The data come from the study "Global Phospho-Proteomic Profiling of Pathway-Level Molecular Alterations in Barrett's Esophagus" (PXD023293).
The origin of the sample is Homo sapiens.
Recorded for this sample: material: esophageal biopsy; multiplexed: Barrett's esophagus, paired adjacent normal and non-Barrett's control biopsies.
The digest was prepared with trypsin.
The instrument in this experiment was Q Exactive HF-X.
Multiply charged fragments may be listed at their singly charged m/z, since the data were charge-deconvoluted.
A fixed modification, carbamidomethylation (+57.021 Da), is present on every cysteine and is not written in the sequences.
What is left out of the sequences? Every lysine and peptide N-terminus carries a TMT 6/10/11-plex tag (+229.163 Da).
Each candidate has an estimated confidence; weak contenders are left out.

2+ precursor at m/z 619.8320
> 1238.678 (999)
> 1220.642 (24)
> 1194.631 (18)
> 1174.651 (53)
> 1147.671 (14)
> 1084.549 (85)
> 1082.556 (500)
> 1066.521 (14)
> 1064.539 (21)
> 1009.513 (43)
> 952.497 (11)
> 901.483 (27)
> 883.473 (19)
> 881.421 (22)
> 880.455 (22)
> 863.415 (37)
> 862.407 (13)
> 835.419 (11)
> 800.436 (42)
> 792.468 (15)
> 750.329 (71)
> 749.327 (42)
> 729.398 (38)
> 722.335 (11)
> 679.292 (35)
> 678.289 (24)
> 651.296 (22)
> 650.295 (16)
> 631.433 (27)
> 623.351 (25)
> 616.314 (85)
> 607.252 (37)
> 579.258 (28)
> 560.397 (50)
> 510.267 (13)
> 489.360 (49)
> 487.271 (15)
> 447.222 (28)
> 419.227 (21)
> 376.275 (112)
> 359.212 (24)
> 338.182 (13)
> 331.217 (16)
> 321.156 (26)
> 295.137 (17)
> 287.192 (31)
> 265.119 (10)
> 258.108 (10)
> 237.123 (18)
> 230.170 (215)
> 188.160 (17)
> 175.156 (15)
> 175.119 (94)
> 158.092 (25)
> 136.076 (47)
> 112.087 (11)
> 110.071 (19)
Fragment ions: immonium R-NH3 112.087, immonium Y 136.076, y1-NH3+ 158.092, y1+ 175.119, intact tag 230.170, y2-NH3+ 321.156, a1+ 331.217, y2+ 338.182, b1+ 359.212, b2+ 487.271, y4+ 510.267, b3+ 616.314, y5+ 623.351, b4+ 729.398, b5+ 800.436, y7+ 880.455, b6-H2O+ 883.473, b6+ 901.483, b7+ 1064.539
Sequence: EQEIATYR (prob. 99%)
Monoisotopic mass: 1237.6506 Da; Intensity explained: 23%; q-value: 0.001; Measured neutral mass: 1237.649 Da; Order not fixed by the main ion series: none